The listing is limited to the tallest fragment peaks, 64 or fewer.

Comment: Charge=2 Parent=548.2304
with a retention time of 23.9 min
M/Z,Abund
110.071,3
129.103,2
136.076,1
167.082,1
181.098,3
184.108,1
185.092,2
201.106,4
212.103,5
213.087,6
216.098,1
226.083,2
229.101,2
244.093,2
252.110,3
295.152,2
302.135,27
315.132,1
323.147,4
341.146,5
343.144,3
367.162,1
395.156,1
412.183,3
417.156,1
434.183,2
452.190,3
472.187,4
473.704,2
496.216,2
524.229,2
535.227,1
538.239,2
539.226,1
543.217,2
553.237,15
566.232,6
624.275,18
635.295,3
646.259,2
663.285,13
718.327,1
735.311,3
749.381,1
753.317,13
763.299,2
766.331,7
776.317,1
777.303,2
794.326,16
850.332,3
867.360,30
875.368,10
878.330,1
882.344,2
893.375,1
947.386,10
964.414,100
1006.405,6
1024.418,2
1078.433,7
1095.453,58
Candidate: MPNEAGGHPDA, probability 0.99
Modified residues: none
Precursor mass error: +1.0 ppm
Matched intensity: 84%
Protein's organism: Homo sapiens
Measured neutral mass: 1094.446 Da
Order taken from the database: G7-H8, P9-D10
What each peak is: 302.135 y3; 496.216 y5; 553.237 y6; 624.275 y7; 753.317 y8; 867.360 y9; 434.183 y9(2+); 964.414 y10; 229.101 b2; 343.144 b3; 472.187 b4; 794.326 b8; 1006.405 b10; 535.227 y6-H2O; 735.311 y8-H2O; 850.332 y9-NH3; 947.386 y10-NH3; 473.704 y10-H2O(2+); 776.317 b8-H2O; 777.303 b8-NH3; 201.106 a2; 766.331 a8; 539.226 precursor-H2O(2+); 1095.453 precursor; 184.108 internal PN-CO; 185.092 internal PD-CO; 212.103 internal PN; 213.087 internal PD; 216.098 internal NE-CO; 226.083 internal NE-H2O; 244.093 internal NE; 252.110 internal GGH; 315.132 internal NEA; 323.147 internal AGGH; 341.146 internal PNE; 412.183 internal PNEA; 110.071 Imm-H

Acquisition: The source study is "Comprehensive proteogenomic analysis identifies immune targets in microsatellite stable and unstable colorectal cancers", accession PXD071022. Sample source (organism): Homo sapiens. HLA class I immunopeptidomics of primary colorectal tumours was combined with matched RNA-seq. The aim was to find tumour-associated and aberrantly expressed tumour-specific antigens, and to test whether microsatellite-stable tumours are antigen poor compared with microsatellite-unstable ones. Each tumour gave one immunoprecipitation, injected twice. Sample details: material: primary tumor tissue (colon); clinical group: colorectal adenocarcinoma; extract: HLA class I peptides (W6/32 immunoprecipitation). No enzymatic digestion preceded the measurement of these peptides. Instrument of acquisition: Orbitrap Ascend.